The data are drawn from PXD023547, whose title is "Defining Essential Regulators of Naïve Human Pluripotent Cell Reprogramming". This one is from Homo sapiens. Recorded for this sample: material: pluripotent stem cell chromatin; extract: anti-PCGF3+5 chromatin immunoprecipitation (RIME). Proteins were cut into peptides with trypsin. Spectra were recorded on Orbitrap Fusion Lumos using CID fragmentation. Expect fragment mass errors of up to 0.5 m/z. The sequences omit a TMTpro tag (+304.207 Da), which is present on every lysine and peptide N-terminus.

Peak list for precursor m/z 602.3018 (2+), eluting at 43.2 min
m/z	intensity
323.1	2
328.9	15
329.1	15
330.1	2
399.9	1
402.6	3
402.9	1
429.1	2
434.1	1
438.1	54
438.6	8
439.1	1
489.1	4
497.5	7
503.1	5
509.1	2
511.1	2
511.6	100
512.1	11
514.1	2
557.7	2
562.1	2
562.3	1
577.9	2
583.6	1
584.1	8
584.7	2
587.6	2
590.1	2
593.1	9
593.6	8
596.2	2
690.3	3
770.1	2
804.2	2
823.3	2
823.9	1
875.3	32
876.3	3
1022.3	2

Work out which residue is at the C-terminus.
Y (tyrosine).

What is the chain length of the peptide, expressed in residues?
It has 7 residues.

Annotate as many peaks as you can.
  328.9 y(2)
  514.1 y(4)
  593.1 prec-H2O++
  690.3 b(3)
  804.2 b(4)
  875.3 b(5)
  876.3 b(5) isotope
  1022.3 b(6)

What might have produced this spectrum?
#1 EQQNAFY (99%)